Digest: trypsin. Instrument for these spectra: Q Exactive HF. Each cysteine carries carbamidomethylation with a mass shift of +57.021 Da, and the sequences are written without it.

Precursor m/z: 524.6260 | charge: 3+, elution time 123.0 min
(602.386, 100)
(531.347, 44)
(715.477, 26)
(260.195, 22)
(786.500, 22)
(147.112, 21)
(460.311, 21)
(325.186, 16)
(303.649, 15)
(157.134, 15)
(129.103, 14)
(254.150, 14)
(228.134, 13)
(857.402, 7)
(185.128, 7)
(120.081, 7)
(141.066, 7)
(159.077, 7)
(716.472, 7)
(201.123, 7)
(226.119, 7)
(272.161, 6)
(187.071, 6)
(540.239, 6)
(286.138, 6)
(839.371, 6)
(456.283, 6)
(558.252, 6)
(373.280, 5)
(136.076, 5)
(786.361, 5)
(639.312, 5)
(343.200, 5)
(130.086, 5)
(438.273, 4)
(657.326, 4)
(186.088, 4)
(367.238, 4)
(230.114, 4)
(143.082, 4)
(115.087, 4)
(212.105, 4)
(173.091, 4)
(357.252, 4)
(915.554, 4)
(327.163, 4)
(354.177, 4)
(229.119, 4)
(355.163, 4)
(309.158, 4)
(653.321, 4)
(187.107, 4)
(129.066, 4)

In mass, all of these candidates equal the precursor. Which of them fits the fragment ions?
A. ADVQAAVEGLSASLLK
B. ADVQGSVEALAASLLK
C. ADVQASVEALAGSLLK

ADVQGSVEALAASLLK, option B. Matching the b and y ions to the spectrum gives 7 for A, 15 for B and 6 for C.

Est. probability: 99%
Fragment assignments: 147.112 y1, 260.195 y2, 373.280 y3, 460.311 y4, 531.347 y5, 602.386 y6, 715.477 y7, 786.500 y8, 915.554 y9, 187.071 b2, 286.138 b3, 558.252 b6, 657.326 b7, 786.361 b8, 857.402 b9, 129.103 y1-H2O, 130.086 y1-NH3, 540.239 b6-H2O, 639.312 b7-H2O, 159.077 a2, 115.087 int(AA-CO), 143.082 int(AA), 157.134 int(AL-CO), 185.128 int(AL), 186.088 int(QG), 187.107 int(SV), 201.123 int(SL), 228.134 int(VQ), 229.119 int(VE), 230.114 int(AAS), 254.150 int(ASL-H2O), 272.161 int(ASL)